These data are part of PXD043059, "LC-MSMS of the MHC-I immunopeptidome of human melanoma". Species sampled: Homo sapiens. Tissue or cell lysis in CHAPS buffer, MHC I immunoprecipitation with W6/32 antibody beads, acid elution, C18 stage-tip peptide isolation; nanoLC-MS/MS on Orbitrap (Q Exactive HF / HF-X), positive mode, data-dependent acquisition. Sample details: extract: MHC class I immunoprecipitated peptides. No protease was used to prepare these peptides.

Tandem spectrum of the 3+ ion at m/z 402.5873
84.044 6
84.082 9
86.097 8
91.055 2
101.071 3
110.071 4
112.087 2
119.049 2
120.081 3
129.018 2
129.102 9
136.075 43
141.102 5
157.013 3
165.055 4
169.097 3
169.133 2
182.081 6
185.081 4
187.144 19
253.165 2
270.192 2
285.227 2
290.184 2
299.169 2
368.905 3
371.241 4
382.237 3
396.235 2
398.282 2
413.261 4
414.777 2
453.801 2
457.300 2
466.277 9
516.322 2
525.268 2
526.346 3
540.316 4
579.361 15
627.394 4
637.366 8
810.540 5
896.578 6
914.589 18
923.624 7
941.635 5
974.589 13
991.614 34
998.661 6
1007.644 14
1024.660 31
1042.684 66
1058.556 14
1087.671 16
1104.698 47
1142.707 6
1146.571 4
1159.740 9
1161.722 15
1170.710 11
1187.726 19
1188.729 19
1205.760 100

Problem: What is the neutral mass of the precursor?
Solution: 1204.740 Da, found by subtracting 1.00728 from the m/z and multiplying the difference by 3.

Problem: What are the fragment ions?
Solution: 84.044 -> immonium Q-NH3; 84.082 -> immonium K-NH3; 86.097 -> immonium L/I; 101.071 -> immonium Q; 112.087 -> immonium R-NH3; 136.075 -> immonium Y; 182.081 -> y1; 187.144 -> a2; 290.184 -> y4^2; 368.905 -> y8^3; 371.241 -> b3; 413.261 -> int(RQK); 466.277 -> y3; 526.346 -> int(LRQK); 579.361 -> y4; 627.394 -> b5; 896.578 -> b7; 974.589 -> y7-NH3; 991.614 -> y7; 1007.644 -> b8-NH3; 1087.671 -> y8-NH3; 1104.698 -> y8

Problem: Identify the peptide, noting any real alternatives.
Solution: TLRQKIRKY
P(correct): 99%
Not ruled out: nothing close